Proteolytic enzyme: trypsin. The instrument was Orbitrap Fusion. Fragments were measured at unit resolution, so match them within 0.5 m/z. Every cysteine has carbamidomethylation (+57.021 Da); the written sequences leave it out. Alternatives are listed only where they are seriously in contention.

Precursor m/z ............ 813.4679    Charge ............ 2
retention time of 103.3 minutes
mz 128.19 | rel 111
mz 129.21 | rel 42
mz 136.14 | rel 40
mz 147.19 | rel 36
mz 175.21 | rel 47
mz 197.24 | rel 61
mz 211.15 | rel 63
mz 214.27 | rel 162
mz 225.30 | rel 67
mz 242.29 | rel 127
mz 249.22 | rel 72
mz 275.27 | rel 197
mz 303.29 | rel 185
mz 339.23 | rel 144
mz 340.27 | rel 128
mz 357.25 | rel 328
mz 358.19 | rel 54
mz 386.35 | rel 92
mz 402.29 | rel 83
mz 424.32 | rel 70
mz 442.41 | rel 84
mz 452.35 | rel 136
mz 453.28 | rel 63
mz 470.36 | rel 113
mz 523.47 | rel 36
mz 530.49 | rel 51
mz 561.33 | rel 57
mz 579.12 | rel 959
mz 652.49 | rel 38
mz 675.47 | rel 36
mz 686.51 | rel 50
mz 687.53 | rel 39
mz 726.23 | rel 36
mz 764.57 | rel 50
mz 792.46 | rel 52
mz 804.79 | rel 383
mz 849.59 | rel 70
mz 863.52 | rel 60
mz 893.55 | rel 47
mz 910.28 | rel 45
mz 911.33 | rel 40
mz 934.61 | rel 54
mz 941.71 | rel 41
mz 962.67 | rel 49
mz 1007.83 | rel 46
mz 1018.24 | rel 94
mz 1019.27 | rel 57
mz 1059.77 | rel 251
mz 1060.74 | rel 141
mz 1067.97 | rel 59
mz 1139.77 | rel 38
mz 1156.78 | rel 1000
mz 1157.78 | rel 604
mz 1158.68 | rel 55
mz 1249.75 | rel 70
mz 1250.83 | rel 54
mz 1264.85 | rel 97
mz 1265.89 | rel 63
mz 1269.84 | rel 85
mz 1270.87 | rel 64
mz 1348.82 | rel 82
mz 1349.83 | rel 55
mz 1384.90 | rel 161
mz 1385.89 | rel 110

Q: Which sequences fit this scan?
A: QLDLPPLYVADLIR
P(correct): 0.99
Other contenders: none close

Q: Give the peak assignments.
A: 136.14: immonium Y, 175.21: y1, 214.27: a2, 225.30: b2-NH3, 242.29: b2, 339.23: b3-H2O, 357.25: b3, 358.19: b3 isotope, 442.41: a4, 452.35: b4-H2O, 470.36: b4, 530.49: y9 2+, 579.12: y10 2+, 686.51: y6, 804.79: prec-H2O 2+, 849.59: y7, 962.67: y8, 1059.77: y9, 1060.74: y9 isotope, 1139.77: y10-NH3, 1156.78: y10, 1157.78: y10 isotope, 1269.84: y11, 1270.87: y11 isotope, 1384.90: y12, 1385.89: y12 isotope

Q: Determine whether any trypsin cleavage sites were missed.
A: No missed sites.

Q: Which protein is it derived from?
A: RNA pseudouridine synthase 6, chloroplastic (At4g21770, Q9SVS0), residues 110 to 123 (not unique: other genes encoding it, 2).